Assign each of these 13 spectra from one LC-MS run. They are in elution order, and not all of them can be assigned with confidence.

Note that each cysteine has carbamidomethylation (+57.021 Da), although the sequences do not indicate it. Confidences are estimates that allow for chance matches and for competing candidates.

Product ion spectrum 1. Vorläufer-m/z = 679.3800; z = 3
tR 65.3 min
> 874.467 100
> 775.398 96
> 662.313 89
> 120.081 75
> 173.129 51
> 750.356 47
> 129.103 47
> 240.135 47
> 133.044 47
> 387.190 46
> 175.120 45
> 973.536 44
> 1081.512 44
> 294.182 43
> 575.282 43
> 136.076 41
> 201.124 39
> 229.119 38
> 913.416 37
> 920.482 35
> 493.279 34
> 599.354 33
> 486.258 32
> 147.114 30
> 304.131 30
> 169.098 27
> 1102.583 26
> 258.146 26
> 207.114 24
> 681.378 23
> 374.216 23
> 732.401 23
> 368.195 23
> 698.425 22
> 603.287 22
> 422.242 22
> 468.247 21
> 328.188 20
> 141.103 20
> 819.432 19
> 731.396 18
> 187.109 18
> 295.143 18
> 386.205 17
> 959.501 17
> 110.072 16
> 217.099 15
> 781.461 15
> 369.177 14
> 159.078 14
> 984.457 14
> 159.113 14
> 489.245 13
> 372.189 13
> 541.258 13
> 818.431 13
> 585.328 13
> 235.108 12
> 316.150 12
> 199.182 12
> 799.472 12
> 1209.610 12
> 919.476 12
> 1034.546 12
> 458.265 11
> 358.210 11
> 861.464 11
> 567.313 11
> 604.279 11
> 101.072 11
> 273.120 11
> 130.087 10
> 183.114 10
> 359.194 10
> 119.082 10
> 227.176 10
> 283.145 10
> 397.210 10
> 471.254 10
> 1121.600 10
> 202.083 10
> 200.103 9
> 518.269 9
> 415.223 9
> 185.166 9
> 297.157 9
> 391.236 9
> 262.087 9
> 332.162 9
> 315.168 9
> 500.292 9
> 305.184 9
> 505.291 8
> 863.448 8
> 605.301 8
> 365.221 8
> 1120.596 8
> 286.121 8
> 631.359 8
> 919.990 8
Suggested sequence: KVEKAVVTVPAYFNDAQR via the M+1 peak
P(correct): 90%
Modifications: none
Formula: C92H147N25O27
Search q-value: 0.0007
Taxon: Candida albicans
Assigned peaks:
ion	m/z
y1	175.12
y3	374.22
y4	489.25
y5	603.29
y6	750.36
y7	913.42
y8	984.46
y9	1081.51
y9^2+	541.26
Imm-Q	101.07
Imm-F	120.08
Imm-Y	136.08

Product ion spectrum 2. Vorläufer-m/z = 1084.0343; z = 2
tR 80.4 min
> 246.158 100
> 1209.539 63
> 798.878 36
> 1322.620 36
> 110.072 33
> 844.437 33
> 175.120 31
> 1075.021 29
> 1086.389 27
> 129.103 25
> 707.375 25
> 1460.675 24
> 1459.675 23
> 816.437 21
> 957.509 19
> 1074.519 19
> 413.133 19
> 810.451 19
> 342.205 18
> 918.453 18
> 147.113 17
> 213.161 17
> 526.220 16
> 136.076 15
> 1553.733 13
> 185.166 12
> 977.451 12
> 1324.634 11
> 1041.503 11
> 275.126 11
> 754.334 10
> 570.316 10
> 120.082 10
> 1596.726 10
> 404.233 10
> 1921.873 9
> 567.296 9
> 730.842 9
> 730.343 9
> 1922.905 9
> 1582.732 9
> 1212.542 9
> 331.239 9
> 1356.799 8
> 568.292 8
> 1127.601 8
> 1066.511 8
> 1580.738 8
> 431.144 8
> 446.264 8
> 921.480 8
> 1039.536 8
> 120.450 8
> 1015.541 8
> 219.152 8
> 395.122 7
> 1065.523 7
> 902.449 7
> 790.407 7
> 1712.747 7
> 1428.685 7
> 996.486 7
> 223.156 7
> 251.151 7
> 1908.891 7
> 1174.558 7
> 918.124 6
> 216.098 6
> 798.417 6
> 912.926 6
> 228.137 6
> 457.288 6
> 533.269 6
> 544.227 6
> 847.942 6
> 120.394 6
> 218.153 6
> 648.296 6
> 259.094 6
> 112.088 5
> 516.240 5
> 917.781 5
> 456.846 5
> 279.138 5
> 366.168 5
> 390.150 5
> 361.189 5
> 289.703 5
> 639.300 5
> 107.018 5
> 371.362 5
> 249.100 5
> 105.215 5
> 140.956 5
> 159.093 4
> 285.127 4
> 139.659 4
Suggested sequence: IVEIDHHIGCAMSGLTADAR via the M+1 peak
P(correct): 99%
Modifications: only the fixed ones
Formula: C90H148N28O30S2
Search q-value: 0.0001
Taxon: Candida albicans
Assigned peaks:
ion	m/z
y1	175.12
y2	246.16
y3	361.19
y5	533.27
y8	790.41
y12	1209.54
y13	1322.62
y14	1459.68
y14^2+	730.34
y15	1596.73
y15^2+	798.88
y17^2+	912.93
y18^2+	977.45
b2	213.16
b3	342.21
b5	570.32
b6	707.38
b7	844.44
b8	957.51
b10	1174.56
b19^2+	996.49
y5-NH3	516.24
a2	185.17
a7	816.44
prec-H2O^2+	1074.52
prec-NH3^2+	1075.02
int HI-CO	223.16
int HI	251.15
int HH	275.13
int DHH	390.15
Imm-H	110.07
Imm-R-NH3	112.09
y14^2+ isotope	730.84
y14 isotope	1460.68

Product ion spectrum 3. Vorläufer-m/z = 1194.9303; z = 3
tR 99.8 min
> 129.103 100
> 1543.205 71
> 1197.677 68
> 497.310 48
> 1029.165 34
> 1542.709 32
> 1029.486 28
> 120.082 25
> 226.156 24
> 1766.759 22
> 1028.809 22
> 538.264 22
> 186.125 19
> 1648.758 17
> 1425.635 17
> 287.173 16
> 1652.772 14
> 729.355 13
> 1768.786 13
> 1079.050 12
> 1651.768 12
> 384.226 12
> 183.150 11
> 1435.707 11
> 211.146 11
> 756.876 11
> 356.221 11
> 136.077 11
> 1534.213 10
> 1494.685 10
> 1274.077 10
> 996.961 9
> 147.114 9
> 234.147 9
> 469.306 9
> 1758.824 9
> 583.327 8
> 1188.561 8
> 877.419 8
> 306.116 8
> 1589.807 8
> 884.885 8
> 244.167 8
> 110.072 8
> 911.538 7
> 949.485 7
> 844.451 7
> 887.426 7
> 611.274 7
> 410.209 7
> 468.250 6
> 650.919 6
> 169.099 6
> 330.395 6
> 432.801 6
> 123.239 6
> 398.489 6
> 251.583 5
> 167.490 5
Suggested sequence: TGKPLPPSQ(deam)QPAQATSPKPEDGSSNGFFGGFFSSK via the M+1 peak
P(correct): 30%
Lower-ranked matches: TGKPLPPSQQ(deam)PAQATSPKPEDGSSNGFFGGFFSSK via the M+1 peak [25%]; TGKPLPPSQQPAQATSPKPEDGSSNGFFGGFFSSK via the M+2 peak [25%]; TGKPLPPSQQPAQ(deam)ATSPKPEDGSSNGFFGGFFSSK via the M+1 peak [10%]
The 1 Da shift has two readings: isotope or deamidation.
Taxon: Candida albicans
Assigned peaks under the best match:
ion	m/z
y1	147.11
y2	234.15
y4	468.25
y7	729.36
y14	1425.64
y17	1766.76
y25^2+	1274.08
y29^2+	1494.69
y30^2+	1543.21
b3	287.17
b4	384.23
b5	497.31
b17^2+	844.45
b21^2+	1079.05
y1-H2O	129.10
y30-H2O^2+	1534.21
prec-H2O^3+	1188.56
Imm-F	120.08

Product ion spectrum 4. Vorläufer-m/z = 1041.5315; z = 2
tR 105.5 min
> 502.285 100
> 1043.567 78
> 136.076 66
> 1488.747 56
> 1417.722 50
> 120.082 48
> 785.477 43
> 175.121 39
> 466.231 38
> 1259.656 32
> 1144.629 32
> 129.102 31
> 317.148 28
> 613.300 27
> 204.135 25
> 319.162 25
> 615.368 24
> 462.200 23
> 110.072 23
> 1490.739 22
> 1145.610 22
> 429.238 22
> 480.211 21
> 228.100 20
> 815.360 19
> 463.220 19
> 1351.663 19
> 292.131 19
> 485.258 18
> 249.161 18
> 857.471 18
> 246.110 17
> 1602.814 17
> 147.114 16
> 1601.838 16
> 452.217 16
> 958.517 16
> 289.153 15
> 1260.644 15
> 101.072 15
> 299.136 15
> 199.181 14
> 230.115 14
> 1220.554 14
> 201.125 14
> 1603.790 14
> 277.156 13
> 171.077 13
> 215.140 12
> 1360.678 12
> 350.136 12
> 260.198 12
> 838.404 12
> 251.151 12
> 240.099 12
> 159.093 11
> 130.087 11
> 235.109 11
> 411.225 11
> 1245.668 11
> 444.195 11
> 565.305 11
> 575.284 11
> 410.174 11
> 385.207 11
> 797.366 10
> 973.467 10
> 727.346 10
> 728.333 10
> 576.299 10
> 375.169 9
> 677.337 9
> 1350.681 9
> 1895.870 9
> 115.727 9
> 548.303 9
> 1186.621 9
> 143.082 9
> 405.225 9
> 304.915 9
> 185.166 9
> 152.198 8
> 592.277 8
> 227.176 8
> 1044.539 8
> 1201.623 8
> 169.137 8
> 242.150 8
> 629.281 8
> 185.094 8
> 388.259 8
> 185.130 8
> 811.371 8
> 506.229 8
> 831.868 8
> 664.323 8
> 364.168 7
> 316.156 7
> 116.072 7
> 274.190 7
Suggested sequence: STGAYIAGTNGTSN(deam)GIIPMVR via the M+1 peak
P(correct): 70%
Lower-ranked matches: STGAYIAGTN(deam)GTSNGIIPMVR via the M+1 peak [20%]
Taxon: Candida albicans
Assigned peaks under the best match:
ion	m/z
y1	175.12
y2	274.19
y3	405.23
y4	502.29
y5	615.37
y7	785.48
y11	1145.61
y12	1259.66
y13	1360.68
y14	1417.72
y15	1488.75
y16	1601.84
b3	246.11
b4	317.15
b5	480.21
b7	664.32
y4-NH3	485.26
b2-H2O	171.08
b3-H2O	228.10
b4-H2O	299.14
b5-H2O	462.20
b6-H2O	575.28
a4	289.15
a5	452.22
int TGA	230.12
int IAG	242.15
int GAY	292.13
Imm-Y	136.08

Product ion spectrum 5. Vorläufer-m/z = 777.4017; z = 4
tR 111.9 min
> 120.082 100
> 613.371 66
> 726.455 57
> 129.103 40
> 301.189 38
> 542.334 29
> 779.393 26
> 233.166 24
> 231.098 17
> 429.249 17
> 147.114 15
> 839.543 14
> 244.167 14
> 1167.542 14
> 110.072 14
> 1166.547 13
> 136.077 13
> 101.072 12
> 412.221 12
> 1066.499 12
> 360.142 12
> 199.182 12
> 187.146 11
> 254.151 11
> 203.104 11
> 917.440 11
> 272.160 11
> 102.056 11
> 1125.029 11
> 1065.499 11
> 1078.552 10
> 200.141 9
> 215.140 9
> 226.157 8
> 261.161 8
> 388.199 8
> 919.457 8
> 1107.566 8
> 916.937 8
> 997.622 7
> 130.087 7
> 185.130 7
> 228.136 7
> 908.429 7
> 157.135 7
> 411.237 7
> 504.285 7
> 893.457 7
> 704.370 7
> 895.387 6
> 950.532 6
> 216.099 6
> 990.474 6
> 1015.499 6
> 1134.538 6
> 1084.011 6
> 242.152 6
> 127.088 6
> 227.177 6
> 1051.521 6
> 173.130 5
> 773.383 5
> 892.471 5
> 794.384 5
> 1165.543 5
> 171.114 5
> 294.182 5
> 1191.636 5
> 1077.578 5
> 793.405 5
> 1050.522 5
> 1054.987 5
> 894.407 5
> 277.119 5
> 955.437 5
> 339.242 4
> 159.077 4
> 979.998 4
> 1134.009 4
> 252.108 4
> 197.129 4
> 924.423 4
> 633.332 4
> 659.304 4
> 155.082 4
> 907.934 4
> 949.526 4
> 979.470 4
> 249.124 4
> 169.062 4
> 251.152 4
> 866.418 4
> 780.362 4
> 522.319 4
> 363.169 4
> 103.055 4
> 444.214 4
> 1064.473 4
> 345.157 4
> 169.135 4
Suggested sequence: FIKDEASQFNSVNHNTFEGTLLAIQGPK via the M+1 peak
P(correct): 99%
Modifications: none
Formula: C139H213N37O44
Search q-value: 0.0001
Taxon: Candida albicans
Assigned peaks:
ion	m/z
y1	147.11
y2	244.17
y3	301.19
y4	429.25
y5	542.33
y6	613.37
y7	726.46
y8	839.54
y10	997.62
b2	261.16
b4	504.29
b5	633.33
b6	704.37
b8	919.46
b15^2+	866.42
b16^2+	916.94
b17^2+	990.47
b18^2+	1054.99
y1-H2O	129.10
y1-NH3	130.09
y2-H2O	226.16
y4-H2O	411.24
y4-NH3	412.22
b7-H2O	773.38
b16-H2O^2+	907.93
b16-NH3^2+	908.43
b20-H2O^2+	1125.03
a2	233.17
int GP-CO	127.09
int GP	155.08
int LA-CO	157.14
int AS	159.08
int LA	185.13
int TL-CO	187.15
int TL-H2O	197.13
int LL-CO	199.18
int TL	215.14
int SQ	216.10
int LL	227.18
int IQ	242.15
int TF	249.12
int GTL-H2O	254.15
int GTL	272.16
int FE	277.12
int SQF-H2O	345.16
int SQF	363.17
int KDEA	444.21
Imm-Q	101.07
Imm-E	102.06
Imm-H	110.07
Imm-F	120.08
b16^2+ isotope	917.44

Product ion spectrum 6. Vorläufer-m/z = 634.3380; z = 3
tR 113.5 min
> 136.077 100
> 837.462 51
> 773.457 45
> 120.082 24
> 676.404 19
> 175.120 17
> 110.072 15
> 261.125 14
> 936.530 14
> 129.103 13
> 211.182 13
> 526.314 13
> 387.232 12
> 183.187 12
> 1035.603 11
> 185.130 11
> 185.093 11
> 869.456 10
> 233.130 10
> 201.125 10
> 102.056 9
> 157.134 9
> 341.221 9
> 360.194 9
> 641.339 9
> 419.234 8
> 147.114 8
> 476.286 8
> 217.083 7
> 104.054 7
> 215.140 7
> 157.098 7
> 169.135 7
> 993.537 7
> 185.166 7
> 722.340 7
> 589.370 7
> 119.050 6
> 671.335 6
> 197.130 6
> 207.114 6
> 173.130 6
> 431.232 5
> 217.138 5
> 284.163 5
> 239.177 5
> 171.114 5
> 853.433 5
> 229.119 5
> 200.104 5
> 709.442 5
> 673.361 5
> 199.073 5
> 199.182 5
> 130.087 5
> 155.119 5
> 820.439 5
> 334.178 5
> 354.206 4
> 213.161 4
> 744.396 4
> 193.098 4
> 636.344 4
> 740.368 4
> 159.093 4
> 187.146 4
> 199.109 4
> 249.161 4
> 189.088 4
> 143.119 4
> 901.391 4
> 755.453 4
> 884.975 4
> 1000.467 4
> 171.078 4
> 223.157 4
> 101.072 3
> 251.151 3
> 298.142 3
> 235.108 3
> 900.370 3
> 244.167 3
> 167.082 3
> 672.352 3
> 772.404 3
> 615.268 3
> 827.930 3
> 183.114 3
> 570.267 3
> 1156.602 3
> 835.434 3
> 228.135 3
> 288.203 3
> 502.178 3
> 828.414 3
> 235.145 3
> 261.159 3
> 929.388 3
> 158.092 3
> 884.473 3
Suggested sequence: LAEPYVAYGYPSLSTIR via the M+1 peak
P(correct): 99%
Modifications: none
Formula: C89H134N20O26
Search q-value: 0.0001
Taxon: Candida albicans
Assigned peaks:
ion	m/z
y1	175.12
y2	288.20
y4	476.29
y5	589.37
y6	676.40
y7	773.46
y7^2+	387.23
y8	936.53
y9	993.54
y10	1156.60
b2	185.13
b6	673.36
b7	744.40
y1-NH3	158.09
y7-H2O	755.45
a2	157.13
int AEP	298.14
int YVA	334.18
int PYV	360.19
int PYVA	431.23
Imm-E	102.06
Imm-Y	136.08

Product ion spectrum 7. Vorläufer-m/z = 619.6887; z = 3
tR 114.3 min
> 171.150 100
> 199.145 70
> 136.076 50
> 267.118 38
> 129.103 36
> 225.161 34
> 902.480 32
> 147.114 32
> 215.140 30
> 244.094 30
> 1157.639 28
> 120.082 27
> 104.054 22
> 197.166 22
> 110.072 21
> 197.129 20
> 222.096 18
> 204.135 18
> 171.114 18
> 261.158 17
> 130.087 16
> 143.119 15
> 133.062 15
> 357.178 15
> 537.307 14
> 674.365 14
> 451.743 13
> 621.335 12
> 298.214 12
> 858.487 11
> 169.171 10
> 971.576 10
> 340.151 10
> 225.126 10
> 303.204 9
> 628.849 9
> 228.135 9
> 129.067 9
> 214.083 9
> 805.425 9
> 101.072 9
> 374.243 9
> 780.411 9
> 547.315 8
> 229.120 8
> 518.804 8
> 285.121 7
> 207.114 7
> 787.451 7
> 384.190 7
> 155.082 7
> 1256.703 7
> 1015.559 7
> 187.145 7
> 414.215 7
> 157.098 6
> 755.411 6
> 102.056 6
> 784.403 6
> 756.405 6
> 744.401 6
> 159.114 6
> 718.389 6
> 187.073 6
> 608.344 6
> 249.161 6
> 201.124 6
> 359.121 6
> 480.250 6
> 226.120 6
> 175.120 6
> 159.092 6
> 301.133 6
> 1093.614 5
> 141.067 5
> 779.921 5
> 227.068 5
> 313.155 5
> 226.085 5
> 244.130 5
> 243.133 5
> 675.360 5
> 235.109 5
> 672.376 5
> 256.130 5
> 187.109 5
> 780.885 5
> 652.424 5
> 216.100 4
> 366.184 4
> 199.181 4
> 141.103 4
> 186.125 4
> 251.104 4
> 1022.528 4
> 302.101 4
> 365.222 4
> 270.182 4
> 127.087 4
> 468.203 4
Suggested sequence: VVVAGSSVGELALHYLNK via the M+1 peak
P(correct): 90%
Modifications: none
Formula: C84H138N22O25
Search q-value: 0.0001
Taxon: Candida albicans
Assigned peaks:
ion	m/z
y1	147.11
y2	261.16
y3	374.24
y4	537.31
y5	674.37
y6	787.45
y7	858.49
y8	971.58
y10	1157.64
y11	1256.70
y12^2+	672.38
y14^2+	744.40
y15^2+	779.92
b2	199.15
b3	298.21
y1-H2O	129.10
y1-NH3	130.09
y2-NH3	244.13
a2	171.15
int AGS	216.10
int VAG	228.14
int VVA	270.18
int LHY	414.22
Imm-E	102.06
Imm-H	110.07
Imm-Y	136.08

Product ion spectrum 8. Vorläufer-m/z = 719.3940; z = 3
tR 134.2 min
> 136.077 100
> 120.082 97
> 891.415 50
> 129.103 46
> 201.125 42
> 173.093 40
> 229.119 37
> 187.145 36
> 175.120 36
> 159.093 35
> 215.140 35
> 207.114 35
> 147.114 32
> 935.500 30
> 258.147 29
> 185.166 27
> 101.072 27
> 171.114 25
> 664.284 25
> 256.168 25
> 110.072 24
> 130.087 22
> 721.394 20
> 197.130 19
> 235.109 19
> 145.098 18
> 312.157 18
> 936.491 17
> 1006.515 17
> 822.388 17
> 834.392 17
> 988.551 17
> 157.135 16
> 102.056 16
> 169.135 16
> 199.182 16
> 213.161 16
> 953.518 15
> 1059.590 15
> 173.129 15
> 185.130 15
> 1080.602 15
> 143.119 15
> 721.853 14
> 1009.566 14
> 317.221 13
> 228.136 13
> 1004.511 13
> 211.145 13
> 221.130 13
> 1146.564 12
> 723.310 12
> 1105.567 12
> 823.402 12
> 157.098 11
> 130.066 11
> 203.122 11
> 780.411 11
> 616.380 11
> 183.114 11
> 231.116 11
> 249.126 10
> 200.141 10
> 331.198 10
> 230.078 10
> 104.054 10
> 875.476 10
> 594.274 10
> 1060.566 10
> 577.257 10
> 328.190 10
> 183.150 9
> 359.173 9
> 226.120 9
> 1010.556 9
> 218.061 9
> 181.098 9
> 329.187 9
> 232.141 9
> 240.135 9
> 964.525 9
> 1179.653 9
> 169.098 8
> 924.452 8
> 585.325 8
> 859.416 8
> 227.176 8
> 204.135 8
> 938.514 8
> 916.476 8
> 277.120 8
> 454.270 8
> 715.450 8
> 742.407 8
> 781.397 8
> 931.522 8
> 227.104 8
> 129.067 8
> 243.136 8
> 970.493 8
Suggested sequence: TAIPVDPEKVVAIVESTSGDK via the M+1 peak
P(correct): 85%
Lower-ranked matches: anything else [15%]
Modifications: none
Formula: C94H159N23O34
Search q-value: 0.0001
Taxon: Candida albicans
Assigned peaks:
ion	m/z
y1	147.11
y6	594.27
y7	723.31
y8	822.39
y10	1006.52
y11	1105.57
y18^2+	935.50
b2	173.09
b17^2+	875.48
y1-H2O	129.10
y1-NH3	130.09
y6-NH3	577.26
b19-H2O^2+	938.51
a2	145.10
Imm-E	102.06

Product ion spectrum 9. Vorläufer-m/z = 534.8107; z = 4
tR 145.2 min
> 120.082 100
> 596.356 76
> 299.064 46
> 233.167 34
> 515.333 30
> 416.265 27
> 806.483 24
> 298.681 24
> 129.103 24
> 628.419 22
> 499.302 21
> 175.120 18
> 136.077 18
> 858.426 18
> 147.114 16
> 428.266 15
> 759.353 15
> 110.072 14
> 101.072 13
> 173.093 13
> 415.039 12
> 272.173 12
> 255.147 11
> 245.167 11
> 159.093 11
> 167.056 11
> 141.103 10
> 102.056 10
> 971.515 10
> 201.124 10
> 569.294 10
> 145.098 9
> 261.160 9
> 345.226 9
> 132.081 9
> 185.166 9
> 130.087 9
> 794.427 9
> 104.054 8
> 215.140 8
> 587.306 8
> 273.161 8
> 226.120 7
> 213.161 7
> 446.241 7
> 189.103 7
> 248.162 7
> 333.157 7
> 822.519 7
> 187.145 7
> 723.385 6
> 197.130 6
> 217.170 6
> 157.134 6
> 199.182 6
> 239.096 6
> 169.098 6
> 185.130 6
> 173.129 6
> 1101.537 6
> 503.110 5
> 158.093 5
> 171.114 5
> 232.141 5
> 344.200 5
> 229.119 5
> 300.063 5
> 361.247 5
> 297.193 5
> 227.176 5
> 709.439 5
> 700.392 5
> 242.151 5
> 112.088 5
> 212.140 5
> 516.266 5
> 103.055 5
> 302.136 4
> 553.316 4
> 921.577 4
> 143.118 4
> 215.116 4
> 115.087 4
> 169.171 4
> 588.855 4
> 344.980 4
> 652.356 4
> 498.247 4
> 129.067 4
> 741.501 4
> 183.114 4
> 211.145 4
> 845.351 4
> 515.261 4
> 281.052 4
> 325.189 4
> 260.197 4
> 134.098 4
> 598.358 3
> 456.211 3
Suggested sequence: TAITEALQGTDLVIIPAGVPR via the M+1 peak
P(correct): 99%
Modifications: none
Formula: C95H163N25O30
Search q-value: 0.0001
Taxon: Candida albicans
Assigned peaks:
ion	m/z
y1	175.12
y2	272.17
y4	428.27
y5	499.30
y6	596.36
y6^2+	298.68
y7	709.44
y8	822.52
b2	173.09
b5	516.27
b6	587.31
b7	700.39
b11	1101.54
y1-NH3	158.09
y2-NH3	255.15
b6-H2O	569.29
a2	145.10
int PAG	226.12
int TEA	302.14
int PAGV	325.19
Imm-Q	101.07
Imm-E	102.06
Imm-R-NH3	112.09

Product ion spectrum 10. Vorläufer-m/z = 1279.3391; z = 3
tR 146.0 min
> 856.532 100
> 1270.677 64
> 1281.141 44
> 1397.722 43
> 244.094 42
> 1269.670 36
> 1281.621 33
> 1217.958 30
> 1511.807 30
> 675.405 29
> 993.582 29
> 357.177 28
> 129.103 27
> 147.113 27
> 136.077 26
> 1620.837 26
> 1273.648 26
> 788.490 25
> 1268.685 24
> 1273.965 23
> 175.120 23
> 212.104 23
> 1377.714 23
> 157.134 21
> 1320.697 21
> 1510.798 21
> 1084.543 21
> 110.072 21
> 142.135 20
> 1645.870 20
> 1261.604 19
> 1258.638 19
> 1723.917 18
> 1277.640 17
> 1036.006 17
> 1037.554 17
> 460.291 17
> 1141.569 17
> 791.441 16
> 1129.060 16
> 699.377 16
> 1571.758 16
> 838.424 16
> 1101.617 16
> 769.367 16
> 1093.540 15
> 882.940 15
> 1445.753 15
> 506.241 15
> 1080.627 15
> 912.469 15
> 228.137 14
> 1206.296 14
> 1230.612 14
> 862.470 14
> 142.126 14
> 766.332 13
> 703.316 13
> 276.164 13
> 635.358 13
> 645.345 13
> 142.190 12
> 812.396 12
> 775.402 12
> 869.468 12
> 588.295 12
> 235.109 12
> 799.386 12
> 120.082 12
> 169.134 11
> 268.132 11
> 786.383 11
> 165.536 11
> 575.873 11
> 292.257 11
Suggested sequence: AIPNLSVWRPADGNEVSAAYAAAIESTSHPSVIALTR via the M+1 peak
P(correct): 85%
Lower-ranked matches: AIPNLSVWRPADGN(deam)EVSAAYAAAIESTSHPSVIALTR [5%]
The 1 Da shift has two readings: isotope or deamidation.
Modifications: none
Formula: C169H268N48O54
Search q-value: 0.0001
Assigned peaks under the best match:
ion	m/z
y1	175.12
y2	276.16
y4	460.29
y8	856.53
y9	993.58
y10	1080.63
y12	1268.69
y13	1397.72
y13^2+	699.38
y14	1510.80
y15^2+	791.44
y17	1723.92
y17^2+	862.47
b12	1320.70
b13	1377.71
b15	1620.84
a2	157.13
int ADG	244.09
Imm-H	110.07
Imm-Y	136.08
y14 isotope	1511.81

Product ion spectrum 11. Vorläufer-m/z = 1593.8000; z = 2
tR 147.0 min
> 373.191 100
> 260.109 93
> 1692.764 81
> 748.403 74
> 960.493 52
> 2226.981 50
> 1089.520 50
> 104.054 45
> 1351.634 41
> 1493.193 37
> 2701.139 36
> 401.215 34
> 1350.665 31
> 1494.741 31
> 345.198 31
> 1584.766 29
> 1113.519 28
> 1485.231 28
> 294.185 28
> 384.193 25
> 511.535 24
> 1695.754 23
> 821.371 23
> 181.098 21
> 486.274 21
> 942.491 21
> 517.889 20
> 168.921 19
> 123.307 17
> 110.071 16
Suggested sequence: GAMIIPTLYPALHDPEVYDEPDSFIPER via the M+1 peak
P(correct): 90%
Modifications: none
Formula: C146H217N33O45S
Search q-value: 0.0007
Taxon: Candida albicans
Assigned peaks:
ion	m/z
y3	401.22
y6	748.40
y8	960.49
y9	1089.52
y14	1692.76
y19^2+	1113.52
y23^2+	1350.67
b3	260.11
b4	373.19
b5	486.27
y3-NH3	384.19
a4	345.20
prec-NH3^2+	1584.77
Imm-M	104.05
Imm-H	110.07

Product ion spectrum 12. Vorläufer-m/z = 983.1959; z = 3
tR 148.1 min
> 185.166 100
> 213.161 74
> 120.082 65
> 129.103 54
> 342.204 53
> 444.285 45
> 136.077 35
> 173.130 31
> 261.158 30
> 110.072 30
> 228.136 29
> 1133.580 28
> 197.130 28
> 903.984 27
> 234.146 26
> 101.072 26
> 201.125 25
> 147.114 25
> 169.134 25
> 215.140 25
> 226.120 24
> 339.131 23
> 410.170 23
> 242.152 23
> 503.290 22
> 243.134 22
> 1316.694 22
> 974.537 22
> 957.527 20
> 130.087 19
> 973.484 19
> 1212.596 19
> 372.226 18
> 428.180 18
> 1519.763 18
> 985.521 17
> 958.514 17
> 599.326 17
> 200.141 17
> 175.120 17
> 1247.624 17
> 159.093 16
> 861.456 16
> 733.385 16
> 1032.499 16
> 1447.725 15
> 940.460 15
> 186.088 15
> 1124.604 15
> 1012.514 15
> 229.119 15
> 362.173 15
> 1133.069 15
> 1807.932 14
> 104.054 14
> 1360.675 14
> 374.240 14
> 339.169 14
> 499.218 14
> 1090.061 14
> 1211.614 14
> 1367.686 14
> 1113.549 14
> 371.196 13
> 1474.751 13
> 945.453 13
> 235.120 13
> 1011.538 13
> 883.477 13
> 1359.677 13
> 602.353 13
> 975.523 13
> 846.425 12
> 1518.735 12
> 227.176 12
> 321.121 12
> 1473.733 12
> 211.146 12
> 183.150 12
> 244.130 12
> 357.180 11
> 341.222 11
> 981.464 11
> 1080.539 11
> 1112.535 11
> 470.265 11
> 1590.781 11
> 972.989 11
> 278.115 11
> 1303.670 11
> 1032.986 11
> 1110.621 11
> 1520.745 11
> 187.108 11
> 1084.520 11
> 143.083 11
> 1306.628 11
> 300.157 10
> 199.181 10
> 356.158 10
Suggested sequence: VIEINLSELEPHVN(deam)GPFTPDLSTPISK
P(correct): 85%
Lower-ranked matches: anything else [15%]
Modifications: deamidation on N14
Formula: C133H211N31O44
Taxon: Candida albicans
Assigned peaks:
ion	m/z
y1	147.11
y2	234.15
y4	444.29
y9	957.53
y14	1474.75
y17	1807.93
y20^2+	1090.06
y21^2+	1133.58
y24^2+	1303.67
b2	213.16
b3	342.20
y1-H2O	129.10
y1-NH3	130.09
y9-H2O^2+	470.27
y25-NH3^2+	1359.68
a2	185.17
int EIN-H2O	339.17
int INL	341.22
int EIN	357.18
Imm-H	110.07
Imm-F	120.08

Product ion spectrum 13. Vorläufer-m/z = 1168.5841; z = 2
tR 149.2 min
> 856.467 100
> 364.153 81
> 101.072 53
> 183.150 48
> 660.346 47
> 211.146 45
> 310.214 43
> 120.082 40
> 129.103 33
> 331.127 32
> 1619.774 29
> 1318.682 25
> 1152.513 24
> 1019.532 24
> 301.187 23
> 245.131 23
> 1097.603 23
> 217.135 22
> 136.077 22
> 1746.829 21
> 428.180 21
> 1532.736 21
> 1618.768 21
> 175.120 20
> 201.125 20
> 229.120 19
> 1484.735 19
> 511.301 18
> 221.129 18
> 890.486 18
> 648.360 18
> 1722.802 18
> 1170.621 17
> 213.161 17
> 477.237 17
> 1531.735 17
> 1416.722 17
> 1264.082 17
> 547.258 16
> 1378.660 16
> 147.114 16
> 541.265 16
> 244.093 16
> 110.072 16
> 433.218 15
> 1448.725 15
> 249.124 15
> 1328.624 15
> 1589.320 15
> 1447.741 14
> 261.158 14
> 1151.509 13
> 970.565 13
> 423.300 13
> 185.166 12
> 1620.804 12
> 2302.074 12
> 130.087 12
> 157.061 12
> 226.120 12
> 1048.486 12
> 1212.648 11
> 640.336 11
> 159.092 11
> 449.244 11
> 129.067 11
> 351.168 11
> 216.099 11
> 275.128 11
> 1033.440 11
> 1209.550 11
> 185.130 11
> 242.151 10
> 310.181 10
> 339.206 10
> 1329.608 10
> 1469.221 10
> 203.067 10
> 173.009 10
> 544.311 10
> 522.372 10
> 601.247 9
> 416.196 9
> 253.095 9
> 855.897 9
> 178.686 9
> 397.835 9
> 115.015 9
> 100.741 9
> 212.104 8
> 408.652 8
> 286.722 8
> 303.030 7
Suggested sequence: TFDLLQSN(deam)GFDQLPVLNNSGR
P(correct): 99%
Modifications: deamidation on N8
Formula: C102H158N28O35
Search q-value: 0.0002
Taxon: Candida albicans
Assigned peaks:
ion	m/z
y1	175.12
y4	433.22
y5	547.26
y6	660.35
y8	856.47
y10	1097.60
y11	1212.65
y13	1416.72
y14	1531.74
y15	1618.77
y16	1746.83
b2	249.12
b3	364.15
b4	477.24
y4-NH3	416.20
a2	221.13
a4	449.24
int LPV	310.21
int QSN(deam)	331.13
int QLP	339.21
int LPVL	423.30
Imm-Q	101.07
Imm-F	120.08
y14 isotope	1532.74
y15 isotope	1619.77

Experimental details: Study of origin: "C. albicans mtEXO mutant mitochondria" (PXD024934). The material is from Candida albicans. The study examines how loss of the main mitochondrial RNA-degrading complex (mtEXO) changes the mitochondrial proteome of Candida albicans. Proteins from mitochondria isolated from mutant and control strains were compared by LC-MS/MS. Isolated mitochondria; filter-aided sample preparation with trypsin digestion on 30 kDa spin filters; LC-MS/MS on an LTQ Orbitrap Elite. The sample: material: isolated mitochondria; extract: FASP trypsin digest. Proteins were subjected to digestion with trypsin. Spectra were acquired by HCD fragmentation; the instrument was LTQ Orbitrap Elite.